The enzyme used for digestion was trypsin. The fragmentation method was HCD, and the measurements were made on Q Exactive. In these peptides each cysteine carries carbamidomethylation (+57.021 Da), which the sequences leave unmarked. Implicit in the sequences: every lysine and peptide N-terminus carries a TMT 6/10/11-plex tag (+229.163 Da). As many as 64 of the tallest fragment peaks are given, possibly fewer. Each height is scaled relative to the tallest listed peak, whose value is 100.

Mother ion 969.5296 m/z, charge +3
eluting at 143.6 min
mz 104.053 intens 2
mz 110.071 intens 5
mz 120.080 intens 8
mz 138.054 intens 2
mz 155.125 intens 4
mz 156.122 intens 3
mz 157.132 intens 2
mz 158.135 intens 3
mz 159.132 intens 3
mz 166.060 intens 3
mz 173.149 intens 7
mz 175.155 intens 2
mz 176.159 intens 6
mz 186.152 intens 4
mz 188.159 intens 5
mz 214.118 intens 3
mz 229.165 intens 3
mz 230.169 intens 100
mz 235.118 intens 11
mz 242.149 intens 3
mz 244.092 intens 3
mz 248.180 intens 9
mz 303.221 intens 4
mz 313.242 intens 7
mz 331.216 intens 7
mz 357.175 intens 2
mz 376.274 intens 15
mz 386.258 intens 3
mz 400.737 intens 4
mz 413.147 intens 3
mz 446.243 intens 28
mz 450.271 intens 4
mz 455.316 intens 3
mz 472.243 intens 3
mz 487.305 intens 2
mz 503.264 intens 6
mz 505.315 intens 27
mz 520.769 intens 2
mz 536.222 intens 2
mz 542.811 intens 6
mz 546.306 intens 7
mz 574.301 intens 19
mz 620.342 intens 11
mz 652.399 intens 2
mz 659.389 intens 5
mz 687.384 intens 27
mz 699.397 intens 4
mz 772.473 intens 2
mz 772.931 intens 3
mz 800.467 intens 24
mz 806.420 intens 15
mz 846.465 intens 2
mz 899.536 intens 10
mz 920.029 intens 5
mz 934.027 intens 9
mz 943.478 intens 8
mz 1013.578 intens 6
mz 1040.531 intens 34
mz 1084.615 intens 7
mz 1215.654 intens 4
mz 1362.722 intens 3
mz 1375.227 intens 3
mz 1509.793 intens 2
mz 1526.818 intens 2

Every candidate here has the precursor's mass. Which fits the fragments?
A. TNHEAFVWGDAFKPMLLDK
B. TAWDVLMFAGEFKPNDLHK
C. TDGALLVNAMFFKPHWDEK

TDGALLVNAMFFKPHWDEK (C). Matching the b and y ions to the spectrum gives 2 for A, 2 for B and 24 for C.

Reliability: 0.99
Assigned peaks: 376.274: y_1, 505.315: y_2, 620.342: y_3, 806.420: y_4, 943.478: y_5, 472.243: y_5(2+), 1040.531: y_6, 520.769: y_6(2+), 699.397: y_7(2+), 772.931: y_8(2+), 846.465: y_9(2+), 331.216: b_1, 446.243: b_2, 503.264: b_3, 574.301: b_4, 687.384: b_5, 800.467: b_6, 899.536: b_7, 1013.578: b_8, 1084.615: b_9, 1215.654: b_10, 1362.722: b_11, 1509.793: b_12, 934.027: b_13(2+), 487.305: y_2-H2O, 303.221: a_1, 546.306: a_4, 659.389: a_5, 772.473: a_6, 214.118: int. VN, 235.118: int. PH, 242.149: int. GAL, 244.092: int. DGA, 357.175: int. DGAL, 455.316: int. KP, 536.222: int. PHWD, 652.399: int. FFK, 104.053: immonium M, 110.071: immonium H, 120.080: immonium F, 230.169: whole tag